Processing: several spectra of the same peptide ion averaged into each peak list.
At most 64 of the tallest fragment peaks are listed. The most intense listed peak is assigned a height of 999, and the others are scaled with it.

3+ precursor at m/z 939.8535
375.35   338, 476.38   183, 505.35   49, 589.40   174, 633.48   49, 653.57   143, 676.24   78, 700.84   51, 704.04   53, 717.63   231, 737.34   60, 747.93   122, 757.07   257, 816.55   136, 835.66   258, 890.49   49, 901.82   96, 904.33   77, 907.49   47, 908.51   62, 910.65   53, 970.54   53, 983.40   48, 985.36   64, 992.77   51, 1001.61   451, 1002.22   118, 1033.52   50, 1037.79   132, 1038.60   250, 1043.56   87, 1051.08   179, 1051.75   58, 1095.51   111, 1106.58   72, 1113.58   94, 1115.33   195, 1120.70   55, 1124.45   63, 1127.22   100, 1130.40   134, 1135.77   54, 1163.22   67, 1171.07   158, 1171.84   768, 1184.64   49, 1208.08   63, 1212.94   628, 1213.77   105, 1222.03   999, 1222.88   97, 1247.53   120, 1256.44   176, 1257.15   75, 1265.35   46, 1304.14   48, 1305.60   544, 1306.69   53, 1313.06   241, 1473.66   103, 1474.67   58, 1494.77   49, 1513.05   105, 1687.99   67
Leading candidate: [TMT6plex]-FQGNSFQGPLPATLSNLVQLTSLR
How sure: secure, 99%
Modified residues: a TMT 6/10/11-plex tag on the N-terminus; Molecular formula: C124[13C]4H206N33[15N]O37; Monoisotopic mass: 2816.5388 Da; Stretches of unproven order: F1-Q2, G3-N4, S5-F6, P9-L10, P11-A12, T13-L14, N16-L17, S22-R24
Assignments: {"y3": 375.35, "y4": 476.38, "y5": 589.40, "y6": 717.63, "y7": 816.55, "y9": 1043.56, "y14": 1513.05, "y14²⁺": 757.07, "y17²⁺": 890.49, "b2": 505.35, "b4": 676.24, "b6": 910.65, "b7": 1038.60, "b8": 1095.51, "b10": 1305.60, "b10²⁺": 653.57, "b12": 1473.66, "b14": 1687.99, "b17²⁺": 1001.61, "b18²⁺": 1051.08, "b19²⁺": 1115.33, "b20²⁺": 1171.84, "b21²⁺": 1222.03, "y10-NH3": 1113.58, "y14-H2O²⁺": 747.93, "b14-H2O²⁺": 835.66, "b17-H2O²⁺": 992.77, "b10 M+1": 1306.69, "b12 M+1": 1474.67}

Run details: The specimen is from Zea mays. Fragmentation by CID. Fragment m/z values are accurate only to about 0.5.